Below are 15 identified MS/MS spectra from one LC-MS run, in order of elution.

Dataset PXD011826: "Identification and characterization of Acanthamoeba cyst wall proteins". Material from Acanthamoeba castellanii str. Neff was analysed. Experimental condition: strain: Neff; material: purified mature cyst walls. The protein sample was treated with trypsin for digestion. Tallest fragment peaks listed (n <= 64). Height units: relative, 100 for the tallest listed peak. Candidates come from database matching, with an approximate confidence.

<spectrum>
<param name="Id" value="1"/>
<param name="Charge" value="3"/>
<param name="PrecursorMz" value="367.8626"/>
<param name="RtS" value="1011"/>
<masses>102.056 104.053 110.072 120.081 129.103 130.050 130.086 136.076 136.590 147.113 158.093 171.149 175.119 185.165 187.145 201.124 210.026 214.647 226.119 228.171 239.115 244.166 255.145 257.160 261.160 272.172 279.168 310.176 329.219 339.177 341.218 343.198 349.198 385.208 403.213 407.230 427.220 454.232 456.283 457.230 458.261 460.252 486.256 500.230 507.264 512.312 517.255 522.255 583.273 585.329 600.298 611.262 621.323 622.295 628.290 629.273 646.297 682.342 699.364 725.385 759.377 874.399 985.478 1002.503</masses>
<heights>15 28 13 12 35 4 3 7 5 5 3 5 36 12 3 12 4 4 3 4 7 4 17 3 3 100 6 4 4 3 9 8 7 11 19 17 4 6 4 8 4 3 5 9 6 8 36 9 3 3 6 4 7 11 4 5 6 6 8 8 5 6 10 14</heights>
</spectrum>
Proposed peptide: VKDLENMPR, 99%
Observed mass: 1100.566 Da
Stretches of unproven order: none
Fragment assignments:
m/z 272.17: y2
m/z 517.26: y4
m/z 175.12: y1
m/z 104.05: Imm-M
m/z 403.21: y3
m/z 255.15: y2-NH3
m/z 102.06: Imm-E
m/z 1002.50: y8
m/z 985.48: y8-NH3
m/z 500.23: y4-NH3
m/z 343.20: b3
m/z 699.36: b6
m/z 646.30: y5
m/z 682.34: b6-NH3
m/z 759.38: y6
m/z 136.59: y2²⁺
m/z 486.26: int KDLE
m/z 629.27: y5-NH3
m/z 456.28: b4
m/z 228.17: b2
m/z 628.29: y5-H2O
m/z 158.09: y1-NH3
m/z 585.33: b5

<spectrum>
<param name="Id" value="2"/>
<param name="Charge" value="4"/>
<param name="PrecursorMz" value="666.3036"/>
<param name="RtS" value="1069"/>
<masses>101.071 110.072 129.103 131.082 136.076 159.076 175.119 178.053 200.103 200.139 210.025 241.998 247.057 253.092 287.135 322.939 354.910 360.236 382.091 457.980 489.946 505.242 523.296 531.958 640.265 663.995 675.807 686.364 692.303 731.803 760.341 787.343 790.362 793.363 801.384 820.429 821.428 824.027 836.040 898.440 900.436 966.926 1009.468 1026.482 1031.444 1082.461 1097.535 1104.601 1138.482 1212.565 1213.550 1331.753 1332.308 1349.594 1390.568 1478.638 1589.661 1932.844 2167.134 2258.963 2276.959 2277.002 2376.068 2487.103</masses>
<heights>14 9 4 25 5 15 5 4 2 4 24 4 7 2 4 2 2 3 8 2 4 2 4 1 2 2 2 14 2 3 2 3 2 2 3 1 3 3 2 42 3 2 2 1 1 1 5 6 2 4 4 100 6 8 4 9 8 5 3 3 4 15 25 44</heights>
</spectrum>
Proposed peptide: SAQVNTEHTDMVHDAQPDYYGKR, 99%
Observed mass: 2661.185 Da
Stretches of unproven order: S1-A2, N5-T6, H8-D10, M11-H13
Fragment assignments:
m/z 2487.10: y21-NH3
m/z 898.44: y7
m/z 2376.07: y20
m/z 131.08: a2
m/z 2277.00: y19
m/z 159.08: b2
m/z 686.36: y5
m/z 101.07: Imm-Q
m/z 110.07: Imm-H
m/z 1097.54: y9
m/z 136.08: Imm-Y
m/z 175.12: y1
m/z 1932.84: y16
m/z 1212.57: y10
m/z 287.14: b3
m/z 523.30: y4
m/z 360.24: y3
m/z 2258.96: y19-H2O
m/z 787.34: b21³⁺
m/z 801.38: y6
m/z 1009.47: y8-NH3
m/z 790.36: y13²⁺
m/z 200.10: int AQ
m/z 505.24: y8-NH3²⁺
m/z 966.93: y16²⁺
m/z 253.09: int HD
m/z 1031.44: y17²⁺
m/z 1026.48: y8

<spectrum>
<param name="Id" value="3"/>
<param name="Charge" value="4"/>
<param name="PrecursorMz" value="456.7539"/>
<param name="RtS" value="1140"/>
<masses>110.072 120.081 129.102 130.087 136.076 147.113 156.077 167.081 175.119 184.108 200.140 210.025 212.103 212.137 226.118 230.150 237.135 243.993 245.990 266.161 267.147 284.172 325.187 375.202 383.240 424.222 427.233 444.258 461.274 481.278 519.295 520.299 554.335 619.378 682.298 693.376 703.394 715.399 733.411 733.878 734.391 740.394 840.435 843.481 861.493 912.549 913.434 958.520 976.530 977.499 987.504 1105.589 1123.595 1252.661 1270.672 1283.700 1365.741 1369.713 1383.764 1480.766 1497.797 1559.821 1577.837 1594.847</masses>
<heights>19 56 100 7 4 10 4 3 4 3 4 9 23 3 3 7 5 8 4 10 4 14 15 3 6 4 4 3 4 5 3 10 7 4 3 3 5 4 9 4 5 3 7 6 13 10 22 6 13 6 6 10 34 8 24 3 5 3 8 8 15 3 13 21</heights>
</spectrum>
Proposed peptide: TKPNLFFDKNVHVHK, 99%
Observed mass: 1822.986 Da
Stretches of unproven order: T1-K2, D8-K9, N10-V11
Fragment assignments:
m/z 129.10: y1-H2O
m/z 120.08: Imm-F
m/z 1123.60: y9
m/z 1270.67: y10
m/z 212.10: int PN
m/z 1594.85: y13
m/z 110.07: Imm-H
m/z 1497.80: y12
m/z 325.19: int PNL
m/z 284.17: y2
m/z 1577.84: y13-NH3
m/z 976.53: y8
m/z 1105.59: y9-H2O
m/z 266.16: y2-H2O
m/z 147.11: y1
m/z 520.30: y4
m/z 733.41: y6
m/z 1252.66: y10-H2O
m/z 1383.76: y11
m/z 1480.77: y12-NH3
m/z 230.15: b2
m/z 130.09: y1-NH3
m/z 554.34: b5
m/z 958.52: y8-H2O
m/z 383.24: y3
m/z 1365.74: y11-H2O
m/z 237.14: int VH
m/z 424.22: y10³⁺
m/z 267.15: y2-NH3
m/z 212.14: b2-H2O
m/z 184.11: int PN-CO
m/z 740.39: y12-H2O²⁺
m/z 375.20: y9³⁺

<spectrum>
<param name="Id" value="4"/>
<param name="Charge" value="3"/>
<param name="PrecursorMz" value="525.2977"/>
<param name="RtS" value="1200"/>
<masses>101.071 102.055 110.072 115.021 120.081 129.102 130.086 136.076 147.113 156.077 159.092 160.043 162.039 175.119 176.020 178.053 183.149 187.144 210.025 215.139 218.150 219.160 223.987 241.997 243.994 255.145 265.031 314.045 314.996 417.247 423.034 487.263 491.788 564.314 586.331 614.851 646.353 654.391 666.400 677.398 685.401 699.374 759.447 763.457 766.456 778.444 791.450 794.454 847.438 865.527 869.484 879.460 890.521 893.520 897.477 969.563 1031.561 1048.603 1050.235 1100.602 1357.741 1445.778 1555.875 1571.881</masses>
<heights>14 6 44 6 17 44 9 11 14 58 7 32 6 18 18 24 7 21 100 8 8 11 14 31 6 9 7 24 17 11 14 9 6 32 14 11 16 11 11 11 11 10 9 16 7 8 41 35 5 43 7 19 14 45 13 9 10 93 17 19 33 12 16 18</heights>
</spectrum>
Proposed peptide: KIREDGPTIFAQAK, 90%
Observed mass: 1572.871 Da
Stretches of unproven order: I2-G6, A11-Q12
Fragment assignments:
m/z 129.10: y1-H2O
m/z 564.31: y5
m/z 879.46: b8-H2O
m/z 120.08: Imm-F
m/z 147.11: y1
m/z 101.07: Imm-Q
m/z 897.48: b8
m/z 1445.78: y13
m/z 677.40: y6
m/z 417.25: y4
m/z 699.37: b6
m/z 130.09: y1-NH3
m/z 218.15: y2
m/z 778.44: y7
m/z 869.48: a8
m/z 102.06: Imm-E

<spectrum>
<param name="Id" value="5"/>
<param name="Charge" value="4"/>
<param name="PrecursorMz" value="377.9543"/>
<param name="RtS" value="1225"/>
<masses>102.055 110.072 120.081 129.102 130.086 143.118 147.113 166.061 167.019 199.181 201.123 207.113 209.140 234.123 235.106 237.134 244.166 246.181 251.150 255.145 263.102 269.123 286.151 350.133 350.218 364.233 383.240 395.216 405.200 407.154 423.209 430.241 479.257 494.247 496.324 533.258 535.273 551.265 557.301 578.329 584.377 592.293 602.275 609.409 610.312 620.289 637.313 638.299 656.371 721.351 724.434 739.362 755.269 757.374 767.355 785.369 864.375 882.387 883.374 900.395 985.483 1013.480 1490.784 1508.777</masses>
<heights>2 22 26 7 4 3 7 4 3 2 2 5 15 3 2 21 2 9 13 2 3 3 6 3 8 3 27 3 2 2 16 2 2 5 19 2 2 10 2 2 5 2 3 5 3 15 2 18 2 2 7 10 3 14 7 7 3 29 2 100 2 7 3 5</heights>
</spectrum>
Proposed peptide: ERHAGSFDIIHVK, 99%
Observed mass: 1507.788 Da
Stretches of unproven order: E1-R2
Fragment assignments:
m/z 900.40: b8
m/z 882.39: b8-H2O
m/z 383.24: y3
m/z 120.08: Imm-F
m/z 110.07: Imm-H
m/z 237.13: int HV
m/z 496.32: y4
m/z 638.30: b6
m/z 423.21: b3
m/z 620.29: b6-H2O
m/z 209.14: int HV-CO
m/z 757.37: a7
m/z 251.15: int IH
m/z 551.27: b5
m/z 246.18: y2
m/z 350.22: int IHV
m/z 785.37: b7
m/z 724.43: y6
m/z 1013.48: b9
m/z 767.36: b7-H2O
m/z 129.10: y1-H2O
m/z 147.11: y1
m/z 286.15: b2
m/z 207.11: int SF-CO
m/z 609.41: y5
m/z 494.25: b4
m/z 130.09: y1-NH3
m/z 269.12: b2-NH3
m/z 263.10: int FD
m/z 364.23: int IIH
m/z 350.13: int SFD
m/z 395.22: a3
m/z 985.48: a9
m/z 102.06: a1
m/z 883.37: b8-NH3
m/z 407.15: int GSFD
m/z 533.26: b5-H2O
m/z 405.20: b3-H2O
m/z 235.11: int SF
m/z 479.26: int DIIH

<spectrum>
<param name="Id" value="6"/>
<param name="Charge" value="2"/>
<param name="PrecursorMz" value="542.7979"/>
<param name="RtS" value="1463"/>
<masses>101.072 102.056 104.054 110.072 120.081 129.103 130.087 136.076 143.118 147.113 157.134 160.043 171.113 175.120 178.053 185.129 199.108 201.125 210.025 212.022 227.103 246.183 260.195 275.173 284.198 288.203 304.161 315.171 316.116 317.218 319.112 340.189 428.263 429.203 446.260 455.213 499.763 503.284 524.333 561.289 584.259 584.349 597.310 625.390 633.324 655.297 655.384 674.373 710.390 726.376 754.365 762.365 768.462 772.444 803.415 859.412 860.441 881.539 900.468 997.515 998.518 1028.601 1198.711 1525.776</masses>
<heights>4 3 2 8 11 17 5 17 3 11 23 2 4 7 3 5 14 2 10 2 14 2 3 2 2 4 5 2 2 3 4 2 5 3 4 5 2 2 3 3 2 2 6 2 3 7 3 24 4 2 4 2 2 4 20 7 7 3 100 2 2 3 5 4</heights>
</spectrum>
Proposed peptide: AIPELDEAVK, 99%
Observed mass: 1083.581 Da
Stretches of unproven order: A1-I2
Fragment assignments:
m/z 900.47: y8
m/z 674.37: y6
m/z 157.13: a2
m/z 803.42: y7
m/z 129.10: y1-H2O
m/z 199.11: int PE-CO
m/z 227.10: int PE
m/z 147.11: y1
m/z 655.30: int PELDEA
m/z 130.09: y1-NH3
m/z 185.13: b2
m/z 455.21: int PELD
m/z 171.11: int AV
m/z 446.26: y4
m/z 102.06: Imm-E
m/z 143.12: int AV-CO
m/z 317.22: y3
m/z 561.29: y5
m/z 340.19: int IPE
m/z 246.18: y2
m/z 584.26: int PELDE
m/z 316.12: int DEA

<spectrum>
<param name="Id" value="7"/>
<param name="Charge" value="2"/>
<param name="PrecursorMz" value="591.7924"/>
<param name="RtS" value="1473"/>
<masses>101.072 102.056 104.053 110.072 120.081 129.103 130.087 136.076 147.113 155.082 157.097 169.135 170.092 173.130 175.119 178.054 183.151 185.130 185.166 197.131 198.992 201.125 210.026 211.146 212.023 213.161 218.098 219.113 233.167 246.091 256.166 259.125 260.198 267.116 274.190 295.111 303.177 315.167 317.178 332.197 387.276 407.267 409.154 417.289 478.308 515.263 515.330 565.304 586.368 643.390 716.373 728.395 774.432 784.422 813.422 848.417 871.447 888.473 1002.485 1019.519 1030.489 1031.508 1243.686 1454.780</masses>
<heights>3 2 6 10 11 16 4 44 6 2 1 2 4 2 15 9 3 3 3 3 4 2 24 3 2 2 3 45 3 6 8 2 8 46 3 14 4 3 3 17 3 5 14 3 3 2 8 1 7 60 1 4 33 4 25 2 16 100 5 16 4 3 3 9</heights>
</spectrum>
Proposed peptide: YMNMGAQLVR, 99%
Observed mass: 1181.570 Da
Stretches of unproven order: none
Fragment assignments:
m/z 888.47: y8
m/z 643.39: y6
m/z 267.12: a2
m/z 136.08: Imm-Y
m/z 774.43: y7
m/z 871.45: y8-NH3
m/z 1019.52: y9
m/z 175.12: y1
m/z 295.11: b2
m/z 409.15: b3
m/z 515.33: y4
m/z 586.37: y5
m/z 104.05: Imm-M
m/z 246.09: int MN
m/z 1002.49: y9-NH3
m/z 387.28: y3
m/z 274.19: y2
m/z 185.17: int LV-CO
m/z 101.07: Imm-Q
m/z 218.10: int MN-CO
m/z 213.16: int LV

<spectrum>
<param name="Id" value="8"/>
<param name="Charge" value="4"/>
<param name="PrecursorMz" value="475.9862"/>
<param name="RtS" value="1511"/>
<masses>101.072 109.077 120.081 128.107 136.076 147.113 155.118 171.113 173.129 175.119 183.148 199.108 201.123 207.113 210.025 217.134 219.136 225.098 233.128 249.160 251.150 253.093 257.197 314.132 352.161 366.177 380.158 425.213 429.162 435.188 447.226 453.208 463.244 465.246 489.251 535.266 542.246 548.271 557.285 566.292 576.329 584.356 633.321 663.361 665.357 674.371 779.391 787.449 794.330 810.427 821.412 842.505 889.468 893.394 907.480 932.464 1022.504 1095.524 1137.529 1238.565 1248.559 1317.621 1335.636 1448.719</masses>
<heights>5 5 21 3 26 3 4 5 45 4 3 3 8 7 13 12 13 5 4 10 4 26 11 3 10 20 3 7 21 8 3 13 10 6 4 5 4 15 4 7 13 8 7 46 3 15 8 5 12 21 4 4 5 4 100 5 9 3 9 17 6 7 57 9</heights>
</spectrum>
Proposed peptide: TVDHLPTDDPFSLC(cam)RK, 99%
Observed mass: 1899.916 Da
Stretches of unproven order: T1-V2, D3-H4, P6-T7, C14-R15
Fragment assignments:
m/z 907.48: y7
m/z 1335.64: y11
m/z 663.36: y5
m/z 173.13: a2
m/z 253.09: int DH
m/z 810.43: y6
m/z 429.16: int PTDD
m/z 120.08: Imm-F
m/z 366.18: int DHL
m/z 1238.57: b11
m/z 453.21: b4
m/z 576.33: y4
m/z 463.24: y3
m/z 352.16: int VDH
m/z 1022.50: y8
m/z 1137.53: y9
m/z 1448.72: y12
m/z 201.12: b2
m/z 566.29: b5
m/z 425.21: a4
m/z 1317.62: y11-H2O
m/z 465.25: int VDHL
m/z 889.47: y7-H2O
m/z 171.11: int PT-CO
m/z 225.10: int DH-CO
m/z 251.15: int HL
m/z 314.13: int PTD
m/z 147.11: y1
m/z 199.11: int PT

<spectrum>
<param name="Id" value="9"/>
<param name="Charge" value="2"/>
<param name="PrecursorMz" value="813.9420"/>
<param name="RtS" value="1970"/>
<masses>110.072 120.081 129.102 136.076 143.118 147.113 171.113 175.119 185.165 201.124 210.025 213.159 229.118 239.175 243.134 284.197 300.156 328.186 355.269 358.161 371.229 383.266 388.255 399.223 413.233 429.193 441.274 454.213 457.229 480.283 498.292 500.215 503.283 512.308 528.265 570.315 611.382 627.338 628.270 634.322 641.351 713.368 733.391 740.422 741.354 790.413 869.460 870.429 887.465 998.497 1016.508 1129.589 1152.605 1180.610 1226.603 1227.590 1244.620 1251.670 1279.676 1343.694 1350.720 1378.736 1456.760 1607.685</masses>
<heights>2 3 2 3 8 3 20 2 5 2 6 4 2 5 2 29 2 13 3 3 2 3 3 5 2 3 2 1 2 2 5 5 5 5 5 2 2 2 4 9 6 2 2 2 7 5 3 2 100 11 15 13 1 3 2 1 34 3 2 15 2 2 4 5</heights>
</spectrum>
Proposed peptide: AVLVDLEPGVMDQIK, 99%
Observed mass: 1625.869 Da
Stretches of unproven order: A1-V2, Q13-I14
Fragment assignments:
m/z 887.47: y8
m/z 1244.62: y11
m/z 284.20: b3
m/z 171.11: b2
m/z 1016.51: y9
m/z 1343.69: y12
m/z 1129.59: y10
m/z 328.19: int LVD
m/z 998.50: y9-H2O
m/z 634.32: y5
m/z 143.12: a2
m/z 503.28: y4
m/z 185.17: int VL-CO
m/z 500.22: int PGVMD
m/z 498.29: b5
m/z 790.41: y7
m/z 213.16: int VL
m/z 1456.76: y13
m/z 388.26: y3
m/z 383.27: b4
m/z 147.11: y1
m/z 355.27: a4
m/z 869.46: y8-H2O
m/z 358.16: int DLE
m/z 611.38: b6
m/z 457.23: int VDLE
m/z 201.12: int DL-CO
m/z 229.12: int DL
m/z 243.13: int LE
m/z 740.42: b7
m/z 129.10: y1-H2O
m/z 733.39: y6
m/z 371.23: y3-NH3
m/z 480.28: b5-H2O
m/z 441.27: int LVDL
m/z 1226.60: y11-H2O
m/z 1227.59: y11-NH3

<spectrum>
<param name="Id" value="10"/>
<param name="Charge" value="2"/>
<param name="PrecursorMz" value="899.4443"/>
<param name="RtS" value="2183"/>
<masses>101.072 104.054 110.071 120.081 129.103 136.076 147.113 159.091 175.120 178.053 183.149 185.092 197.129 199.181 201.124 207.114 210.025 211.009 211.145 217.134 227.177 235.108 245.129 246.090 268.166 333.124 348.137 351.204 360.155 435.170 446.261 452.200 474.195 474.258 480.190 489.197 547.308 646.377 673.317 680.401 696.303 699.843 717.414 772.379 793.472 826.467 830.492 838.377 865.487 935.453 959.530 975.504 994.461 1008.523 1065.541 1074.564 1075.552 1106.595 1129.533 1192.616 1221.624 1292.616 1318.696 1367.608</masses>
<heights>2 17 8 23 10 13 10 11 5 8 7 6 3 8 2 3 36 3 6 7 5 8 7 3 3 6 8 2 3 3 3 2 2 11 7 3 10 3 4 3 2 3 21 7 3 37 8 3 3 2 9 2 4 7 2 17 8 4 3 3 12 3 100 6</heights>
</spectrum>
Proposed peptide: FSMNPFDEIAVTEAVK, 99%
Observed mass: 1796.874 Da
Stretches of unproven order: F1-S2, M3-N4, E13-V15
Fragment assignments:
m/z 1318.70: y12
m/z 120.08: Imm-F
m/z 717.41: y7
m/z 1074.56: y10
m/z 104.05: Imm-M
m/z 1221.62: y11
m/z 147.11: y1
m/z 547.31: y5
m/z 129.10: y1-H2O
m/z 959.53: y9
m/z 348.14: b3-H2O
m/z 830.49: y8
m/z 235.11: b2
m/z 245.13: int PF
m/z 217.13: int PF-CO
m/z 480.19: b4
m/z 333.12: int SMN
m/z 673.32: int PFDEIA
m/z 207.11: a2
m/z 489.20: int PFDE
m/z 646.38: y6
m/z 446.26: y4
m/z 360.16: int PFD
m/z 246.09: int MN
m/z 452.20: a4
m/z 474.20: int NPFD
m/z 201.12: int VT

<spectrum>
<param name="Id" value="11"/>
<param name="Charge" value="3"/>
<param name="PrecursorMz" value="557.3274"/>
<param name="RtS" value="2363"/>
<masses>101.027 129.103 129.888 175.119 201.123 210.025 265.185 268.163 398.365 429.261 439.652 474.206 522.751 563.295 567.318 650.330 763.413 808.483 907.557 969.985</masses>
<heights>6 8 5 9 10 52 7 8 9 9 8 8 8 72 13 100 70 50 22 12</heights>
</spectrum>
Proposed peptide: KLPAVVEAVLSGSMLR, 90%
Observed mass: 1668.960 Da
Stretches of unproven order: K1-A8, G12-L15
Fragment assignments:
m/z 650.33: y6
m/z 563.30: y5
m/z 763.41: y7
m/z 808.48: b8
m/z 907.56: b9
m/z 201.12: int LS
m/z 175.12: y1
m/z 268.16: int PAV

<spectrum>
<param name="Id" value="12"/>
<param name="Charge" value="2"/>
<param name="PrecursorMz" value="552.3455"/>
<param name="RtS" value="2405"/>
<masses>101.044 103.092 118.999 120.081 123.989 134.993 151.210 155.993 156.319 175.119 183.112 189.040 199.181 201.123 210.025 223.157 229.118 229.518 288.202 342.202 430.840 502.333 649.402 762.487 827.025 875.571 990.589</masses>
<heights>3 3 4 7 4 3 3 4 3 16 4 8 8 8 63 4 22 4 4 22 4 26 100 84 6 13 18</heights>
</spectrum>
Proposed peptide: LDILFTLIR, 99%
Observed mass: 1102.676 Da
Stretches of unproven order: T6-L7
Fragment assignments:
m/z 649.40: y5
m/z 762.49: y6
m/z 502.33: y4
m/z 342.20: b3
m/z 229.12: b2
m/z 990.59: y8
m/z 175.12: y1
m/z 875.57: y7
m/z 201.12: a2
m/z 120.08: Imm-F
m/z 288.20: y2

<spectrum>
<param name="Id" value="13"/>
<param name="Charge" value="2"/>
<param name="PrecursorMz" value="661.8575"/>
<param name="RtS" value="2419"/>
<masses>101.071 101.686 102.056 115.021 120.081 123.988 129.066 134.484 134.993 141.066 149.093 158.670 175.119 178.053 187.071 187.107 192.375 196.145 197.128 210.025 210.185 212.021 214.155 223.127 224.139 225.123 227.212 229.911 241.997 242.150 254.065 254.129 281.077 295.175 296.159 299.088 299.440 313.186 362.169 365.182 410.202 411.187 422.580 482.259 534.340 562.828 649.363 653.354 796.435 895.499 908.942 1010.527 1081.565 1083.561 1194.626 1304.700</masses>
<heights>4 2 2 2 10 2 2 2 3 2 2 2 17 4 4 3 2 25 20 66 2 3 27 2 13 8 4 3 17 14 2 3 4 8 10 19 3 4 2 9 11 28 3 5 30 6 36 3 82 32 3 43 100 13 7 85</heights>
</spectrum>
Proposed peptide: QLADVFDFVLR, 99%
Observed mass: 1321.700 Da
Stretches of unproven order: Q1-L2, F8-L10
Fragment assignments:
m/z 1081.57: y9
m/z 796.44: y6
m/z 1010.53: y8
m/z 649.36: y5
m/z 895.50: y7
m/z 534.34: y4
m/z 411.19: b4-NH3
m/z 214.16: a2
m/z 175.12: y1
m/z 242.15: b2
m/z 224.14: b2-H2O
m/z 410.20: b4-H2O
m/z 296.16: b3-NH3
m/z 120.08: Imm-F
m/z 225.12: b2-NH3
m/z 295.18: b3-H2O
m/z 187.07: int AD
m/z 101.07: a1
m/z 313.19: b3
m/z 653.35: precursor-NH3²⁺
m/z 362.17: int DVF

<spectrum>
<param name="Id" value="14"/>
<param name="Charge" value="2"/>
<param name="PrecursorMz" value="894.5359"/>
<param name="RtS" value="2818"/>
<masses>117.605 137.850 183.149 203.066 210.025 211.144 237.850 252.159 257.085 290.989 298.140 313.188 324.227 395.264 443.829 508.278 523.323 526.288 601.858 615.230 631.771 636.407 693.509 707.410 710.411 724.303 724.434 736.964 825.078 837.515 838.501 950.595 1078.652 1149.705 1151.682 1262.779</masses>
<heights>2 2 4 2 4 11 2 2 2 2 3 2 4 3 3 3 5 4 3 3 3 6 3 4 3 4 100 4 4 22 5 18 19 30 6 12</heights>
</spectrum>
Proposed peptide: DSLPLIAQLLPPLLER, 99%
Observed mass: 1787.057 Da
Stretches of unproven order: D1-S2, P4-L5, P11-R16
Fragment assignments:
m/z 724.43: y6
m/z 1149.71: y10
m/z 837.52: y7
m/z 1078.65: y9
m/z 950.60: y8
m/z 1262.78: y11
m/z 211.14: int LP
m/z 636.41: int PLIAQL
m/z 523.32: int PLIAQ
m/z 707.41: y6-NH3
m/z 736.96: y13²⁺
m/z 324.23: int LPL
m/z 526.29: b5
m/z 183.15: int LP-CO
m/z 298.14: b3-H2O
m/z 710.41: b7
m/z 508.28: b5-H2O
m/z 395.26: int PLIA
m/z 313.19: int IAQ
m/z 203.07: b2

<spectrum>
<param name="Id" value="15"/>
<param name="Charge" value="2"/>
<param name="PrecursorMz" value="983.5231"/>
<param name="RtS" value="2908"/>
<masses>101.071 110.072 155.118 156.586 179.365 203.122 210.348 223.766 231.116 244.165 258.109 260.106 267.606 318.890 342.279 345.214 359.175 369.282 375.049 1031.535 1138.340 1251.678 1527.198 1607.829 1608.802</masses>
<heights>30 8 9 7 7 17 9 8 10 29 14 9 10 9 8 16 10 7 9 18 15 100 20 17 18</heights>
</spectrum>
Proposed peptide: VMQEGGLGTFLFDLLTPK, 90%
Observed mass: 1965.032 Da
Stretches of unproven order: V1-M2, E4-L15, P17-K18
Fragment assignments:
m/z 101.07: Imm-Q
m/z 244.17: y2
m/z 203.12: a2
m/z 345.21: y3
m/z 258.11: int QE
m/z 231.12: b2
m/z 359.18: b3
m/z 260.11: int MQ